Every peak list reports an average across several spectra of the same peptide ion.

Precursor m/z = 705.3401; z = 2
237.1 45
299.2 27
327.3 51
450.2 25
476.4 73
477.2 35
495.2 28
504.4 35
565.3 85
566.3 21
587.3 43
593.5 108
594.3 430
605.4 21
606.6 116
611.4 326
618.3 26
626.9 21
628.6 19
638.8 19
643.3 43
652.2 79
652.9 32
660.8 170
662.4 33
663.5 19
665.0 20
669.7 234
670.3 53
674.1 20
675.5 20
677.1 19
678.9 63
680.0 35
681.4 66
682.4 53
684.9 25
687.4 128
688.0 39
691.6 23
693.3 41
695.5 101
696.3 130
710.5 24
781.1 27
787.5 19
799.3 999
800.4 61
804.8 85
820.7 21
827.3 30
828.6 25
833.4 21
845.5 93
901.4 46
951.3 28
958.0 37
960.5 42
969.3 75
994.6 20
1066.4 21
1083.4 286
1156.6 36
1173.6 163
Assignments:
- y2, 237.1
- y4, 450.2
- y5, 565.3
- y7, 799.3
- y10, 1083.4
- b4, 327.3
- b7, 611.4
- b9, 845.5
- b10, 960.5
- b12, 1173.6
- y10-NH3, 1066.4
- b7-H2O, 593.5
- b7-NH3, 594.3
- b8-NH3, 681.4
- b9-NH3, 828.6
- b12-NH3, 1156.6
- a4, 299.2
- p-H2O 2+, 696.3
- y5 M+1, 566.3
- y7 M+1, 800.4
Likeliest peptide: GGLVNGISFDNVM(ox)A [90%]
Explained intensity: 59%; Bond coverage: 5 of 13; Order taken from the database: G1-V4, N5-I7, S8-F9, N11-V12, M13-A14

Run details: The sample material stems from Schizosaccharomyces pombe. Dissociation method: CID. The fragment scans are low resolution (about ±0.5 m/z).